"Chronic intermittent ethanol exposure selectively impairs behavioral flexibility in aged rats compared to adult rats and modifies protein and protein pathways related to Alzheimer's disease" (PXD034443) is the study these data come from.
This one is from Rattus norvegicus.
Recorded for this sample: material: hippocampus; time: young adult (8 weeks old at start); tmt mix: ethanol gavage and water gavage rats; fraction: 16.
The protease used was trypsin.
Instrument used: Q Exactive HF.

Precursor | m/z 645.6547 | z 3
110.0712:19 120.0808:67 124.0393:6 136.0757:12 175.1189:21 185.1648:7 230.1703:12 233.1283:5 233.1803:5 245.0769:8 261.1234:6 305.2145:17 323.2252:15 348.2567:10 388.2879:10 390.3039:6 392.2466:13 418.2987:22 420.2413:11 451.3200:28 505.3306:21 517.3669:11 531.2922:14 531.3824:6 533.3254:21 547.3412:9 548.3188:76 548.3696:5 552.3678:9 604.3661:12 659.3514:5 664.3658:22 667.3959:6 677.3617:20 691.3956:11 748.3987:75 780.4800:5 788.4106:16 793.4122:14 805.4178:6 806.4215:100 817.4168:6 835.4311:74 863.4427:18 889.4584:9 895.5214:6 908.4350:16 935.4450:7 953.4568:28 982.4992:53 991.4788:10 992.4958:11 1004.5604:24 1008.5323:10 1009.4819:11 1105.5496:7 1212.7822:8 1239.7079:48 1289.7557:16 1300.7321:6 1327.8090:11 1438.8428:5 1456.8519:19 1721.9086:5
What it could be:
- [+304.2071]-SIDEGM[+15.9949]FSAEPYLR (99%)
Modified residues: a TMTpro tag on the N-terminus and oxidation on M6 | Calculated mass: 1933.9416 Da | Matched intensity: 56% | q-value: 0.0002 | From protein: SH3 and multiple ankyrin repeat domains protein 1 (Shank1, Q9WV48) | Observed mass: 1933.942 Da | Stretches of unproven order: D3-G5, P11-L13
Fragment matches: 120.0808 is imm F; 136.0757 is imm Y; 175.1189 is y1+; 233.1283 is int. PY-CO; 245.0769 is int. DE; 261.1234 is int. PY; 305.2145 is intact tag; 392.2466 is b1+; 505.3306 is b2+; 531.2922 is y4-NH3+; 548.3188 is y4+; 659.3514 is y5-H2O+; 677.3617 is y5+; 748.3987 is y6+; 788.4106 is b5-H2O+; 806.4215 is b5+; 817.4168 is y7-H2O+; 835.4311 is y7+; 889.4584 is b6-CH4SO+; 935.4450 is b6-H2O+; 953.4568 is b6+; 982.4992 is y8+